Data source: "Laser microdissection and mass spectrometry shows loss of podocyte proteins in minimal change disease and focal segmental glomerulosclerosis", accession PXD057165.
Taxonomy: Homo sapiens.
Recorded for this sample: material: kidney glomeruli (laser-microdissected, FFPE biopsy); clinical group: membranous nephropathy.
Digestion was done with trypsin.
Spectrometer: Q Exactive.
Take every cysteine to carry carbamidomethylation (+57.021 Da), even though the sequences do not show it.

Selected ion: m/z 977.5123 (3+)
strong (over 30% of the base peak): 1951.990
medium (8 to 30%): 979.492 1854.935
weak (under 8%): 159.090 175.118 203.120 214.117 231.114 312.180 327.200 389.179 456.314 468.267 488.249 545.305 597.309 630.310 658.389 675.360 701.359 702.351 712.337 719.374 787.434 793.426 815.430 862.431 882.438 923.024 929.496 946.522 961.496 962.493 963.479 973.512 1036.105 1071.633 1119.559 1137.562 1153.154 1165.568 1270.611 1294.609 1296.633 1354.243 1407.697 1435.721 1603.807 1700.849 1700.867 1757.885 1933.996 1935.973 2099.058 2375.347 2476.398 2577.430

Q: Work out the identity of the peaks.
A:
159.090	Imm-W
175.118	y1
214.117	int(VN)
327.200	int(NVL)
389.179	b4-18
468.267	y4
488.249	b5-18
545.305	int(PPGPPV)
597.309	y5
701.359	b7-18
712.337	y6
719.374	b7
815.430	b8-17
882.438	y8
962.493	b9-17
979.492	y9
1165.568	y10
1294.609	y11
1407.697	y12
1603.807	y14
1700.867	y15
1757.885	y16
1854.935	y17
1933.996	b18-18
1951.990	y18
2099.058	y19

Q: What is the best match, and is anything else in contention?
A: ASFTVNVLFPPGPPVIEWPGLDEGHVR
How sure: 99%

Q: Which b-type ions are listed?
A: b7.